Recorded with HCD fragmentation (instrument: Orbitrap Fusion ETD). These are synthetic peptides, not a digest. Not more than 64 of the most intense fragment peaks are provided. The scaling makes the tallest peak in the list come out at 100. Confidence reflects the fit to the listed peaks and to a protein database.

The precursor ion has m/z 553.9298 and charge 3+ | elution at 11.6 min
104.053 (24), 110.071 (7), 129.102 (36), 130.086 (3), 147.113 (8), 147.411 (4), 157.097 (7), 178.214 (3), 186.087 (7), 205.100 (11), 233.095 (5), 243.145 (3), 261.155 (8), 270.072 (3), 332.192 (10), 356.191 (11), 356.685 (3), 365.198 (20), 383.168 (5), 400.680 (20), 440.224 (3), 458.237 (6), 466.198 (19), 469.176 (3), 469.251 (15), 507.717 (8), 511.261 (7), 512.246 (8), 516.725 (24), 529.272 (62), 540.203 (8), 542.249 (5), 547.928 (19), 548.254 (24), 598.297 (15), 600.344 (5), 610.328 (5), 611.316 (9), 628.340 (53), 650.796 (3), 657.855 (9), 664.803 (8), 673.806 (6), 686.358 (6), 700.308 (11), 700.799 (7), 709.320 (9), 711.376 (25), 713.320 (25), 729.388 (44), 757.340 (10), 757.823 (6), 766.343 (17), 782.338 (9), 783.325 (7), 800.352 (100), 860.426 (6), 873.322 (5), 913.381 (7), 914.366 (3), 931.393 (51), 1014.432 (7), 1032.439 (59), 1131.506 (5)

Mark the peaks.
104.053  imm(M)
110.071  imm(H)
129.102  y1-H2O
130.086  y1-NH3
147.113  y1
186.087  internal-NA
205.100  internal-TM-CO
233.095  internal-TM
243.145  b2
261.155  y2
332.192  y3
356.191  b8-H2O²⁺
356.685  b8-NH3²⁺
365.198  b8²⁺
400.680  y7²⁺
440.224  b5-H2O
458.237  b5
466.198  y8²⁺
469.251  y4
507.717  y9-H2O²⁺
511.261  b6-H2O
512.246  b6-NH3
516.725  y9²⁺
529.272  b6
547.928  precursor-H2O³⁺
548.254  precursor-NH3³⁺
598.297  y5
600.344  a7
610.328  b7-H2O
611.316  b7-NH3
628.340  b7
664.803  b13²⁺
673.806  y13²⁺
709.320  y14²⁺
711.376  b8-H2O
713.320  y6
729.388  b8
757.340  b15²⁺
757.823  y15-NH3²⁺
766.343  y15²⁺
782.338  y7-H2O
783.325  y7-NH3
800.352  y7
860.426  b9
913.381  y8-H2O
914.366  y8-NH3
931.393  y8
1014.432  y9-H2O
1032.439  y9
1131.506  y10

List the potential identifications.
* KNAGSAVTMSDEHANK | confident, 99%

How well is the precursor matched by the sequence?
From the calculated m/z, 553.9300, an error of -0.4 ppm follows.